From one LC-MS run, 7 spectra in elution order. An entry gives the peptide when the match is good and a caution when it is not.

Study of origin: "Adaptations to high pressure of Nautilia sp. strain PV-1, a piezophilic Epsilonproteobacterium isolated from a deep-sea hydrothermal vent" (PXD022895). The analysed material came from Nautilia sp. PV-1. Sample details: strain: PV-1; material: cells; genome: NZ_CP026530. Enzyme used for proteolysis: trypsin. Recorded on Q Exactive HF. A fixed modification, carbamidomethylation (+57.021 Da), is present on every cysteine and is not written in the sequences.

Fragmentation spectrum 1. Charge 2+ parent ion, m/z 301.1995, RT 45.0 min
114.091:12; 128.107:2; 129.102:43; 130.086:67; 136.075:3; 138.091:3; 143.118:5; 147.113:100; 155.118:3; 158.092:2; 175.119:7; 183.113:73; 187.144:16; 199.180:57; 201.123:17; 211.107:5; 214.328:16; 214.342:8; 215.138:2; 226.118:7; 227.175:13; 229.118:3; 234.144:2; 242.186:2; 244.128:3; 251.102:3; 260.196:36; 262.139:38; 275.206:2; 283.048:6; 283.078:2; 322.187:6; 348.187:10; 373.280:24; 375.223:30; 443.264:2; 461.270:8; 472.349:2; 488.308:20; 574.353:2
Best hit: none found

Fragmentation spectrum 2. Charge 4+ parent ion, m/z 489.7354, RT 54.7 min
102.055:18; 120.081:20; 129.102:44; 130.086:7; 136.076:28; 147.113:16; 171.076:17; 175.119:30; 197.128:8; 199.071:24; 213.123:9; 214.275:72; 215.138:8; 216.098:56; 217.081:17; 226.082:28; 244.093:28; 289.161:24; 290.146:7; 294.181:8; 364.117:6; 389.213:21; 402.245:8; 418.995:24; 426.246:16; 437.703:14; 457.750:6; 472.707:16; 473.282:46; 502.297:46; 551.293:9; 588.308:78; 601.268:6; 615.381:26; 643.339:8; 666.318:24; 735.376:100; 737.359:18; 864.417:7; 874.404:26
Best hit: not identified

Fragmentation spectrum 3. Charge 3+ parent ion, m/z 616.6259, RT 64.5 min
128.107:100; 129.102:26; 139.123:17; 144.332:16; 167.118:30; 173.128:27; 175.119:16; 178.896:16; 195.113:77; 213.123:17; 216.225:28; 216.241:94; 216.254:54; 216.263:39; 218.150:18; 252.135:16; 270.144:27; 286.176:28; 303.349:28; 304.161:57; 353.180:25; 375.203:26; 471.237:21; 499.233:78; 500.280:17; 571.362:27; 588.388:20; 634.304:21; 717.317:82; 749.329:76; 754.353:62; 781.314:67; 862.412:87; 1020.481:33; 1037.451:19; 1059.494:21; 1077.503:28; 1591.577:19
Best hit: M(+15.99)THIPTGITVSM(+15.99)QDER (fairly high, 90%)
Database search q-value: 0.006; Order taken from the database: M1-I4, P5-G7, I8-V10, S11-D14
Assignments:
y1: 175.12
y2: 304.16
a4: 471.24
b4: 499.23
y6-CH4SO: 717.32
b7: 754.35
y6: 781.31

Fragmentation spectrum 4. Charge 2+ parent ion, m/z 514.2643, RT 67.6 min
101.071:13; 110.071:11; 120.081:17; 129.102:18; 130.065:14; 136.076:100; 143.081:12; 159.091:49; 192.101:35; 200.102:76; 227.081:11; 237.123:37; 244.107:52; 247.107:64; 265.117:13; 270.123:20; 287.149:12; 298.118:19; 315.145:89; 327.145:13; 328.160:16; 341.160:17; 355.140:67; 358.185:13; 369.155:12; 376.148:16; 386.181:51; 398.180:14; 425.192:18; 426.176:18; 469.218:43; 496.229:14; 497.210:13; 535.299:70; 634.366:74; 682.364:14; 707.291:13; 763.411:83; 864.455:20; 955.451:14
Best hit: YTEVGFVGR (fairly high, 90%)
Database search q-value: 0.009; Order taken from the database: G5-R9
Assignments:
F immonium: 120.08
Y immonium: 136.08
a2: 237.12
b2-H2O: 247.11
b2: 265.12
b3-H2O: 376.15
y5: 535.30
y6: 634.37
y7: 763.41
y8: 864.46

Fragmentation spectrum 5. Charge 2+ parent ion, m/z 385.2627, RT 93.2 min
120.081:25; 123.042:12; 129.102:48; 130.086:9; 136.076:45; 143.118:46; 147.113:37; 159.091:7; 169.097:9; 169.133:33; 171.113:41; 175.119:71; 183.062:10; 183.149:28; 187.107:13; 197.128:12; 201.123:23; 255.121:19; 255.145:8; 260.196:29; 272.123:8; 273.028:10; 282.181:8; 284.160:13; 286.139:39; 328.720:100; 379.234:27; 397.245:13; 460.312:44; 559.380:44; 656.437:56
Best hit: LPVSILK (fairly high, 95%)
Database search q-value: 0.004; Order taken from the database: none
Assignments:
y1-H2O: 129.10
y1-NH3: 130.09
y1: 147.11
VS-H2O internal: 169.10
PV-CO internal: 169.13
a2: 183.15
VS internal: 187.11
PV internal: 197.13
SI internal: 201.12
y2: 260.20
PVS internal: 284.16
y6 2+: 328.72
b4-H2O: 379.23
b4: 397.25
y4: 460.31
y5: 559.38
y6: 656.44

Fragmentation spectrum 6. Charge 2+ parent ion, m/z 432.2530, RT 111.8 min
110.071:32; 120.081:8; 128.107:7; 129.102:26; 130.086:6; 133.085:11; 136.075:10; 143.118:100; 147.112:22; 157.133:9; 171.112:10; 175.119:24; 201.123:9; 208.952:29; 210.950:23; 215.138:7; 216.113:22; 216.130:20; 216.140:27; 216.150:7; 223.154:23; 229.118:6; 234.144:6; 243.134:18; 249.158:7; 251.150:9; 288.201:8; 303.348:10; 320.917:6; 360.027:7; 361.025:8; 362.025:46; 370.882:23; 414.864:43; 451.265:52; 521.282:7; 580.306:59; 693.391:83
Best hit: GILEYIR (fairly high, 85%)
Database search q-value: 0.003; Order taken from the database: G1-I2
Assignments:
Y immonium: 136.08
a2: 143.12
b2: 171.11
y1: 175.12
LE-CO internal: 215.14
LE internal: 243.13
y2: 288.20
y3: 451.27
y4: 580.31
y5: 693.39

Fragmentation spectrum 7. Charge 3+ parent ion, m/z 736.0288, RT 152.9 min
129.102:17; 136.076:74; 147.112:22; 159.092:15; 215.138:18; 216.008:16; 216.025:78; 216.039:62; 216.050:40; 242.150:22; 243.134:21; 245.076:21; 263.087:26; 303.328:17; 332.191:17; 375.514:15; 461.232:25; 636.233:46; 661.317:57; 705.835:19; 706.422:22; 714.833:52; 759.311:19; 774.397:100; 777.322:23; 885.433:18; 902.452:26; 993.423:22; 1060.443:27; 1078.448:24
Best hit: M(+15.99)HEYSIVDSLLQLAEENAK (fairly high, 90%)
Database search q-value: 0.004; Order taken from the database: M1-I6, V7-S9, A14-E15, N17-A18
Assignments:
y1-H2O: 129.10
Y immonium: 136.08
y1: 147.11
LQ internal: 242.15
y3: 332.19
y4: 461.23
y6: 661.32
b6-H2O: 759.31
y7: 774.40
b6: 777.32
y8-NH3: 885.43
y8: 902.45
b9-H2O: 1060.44
b9: 1078.45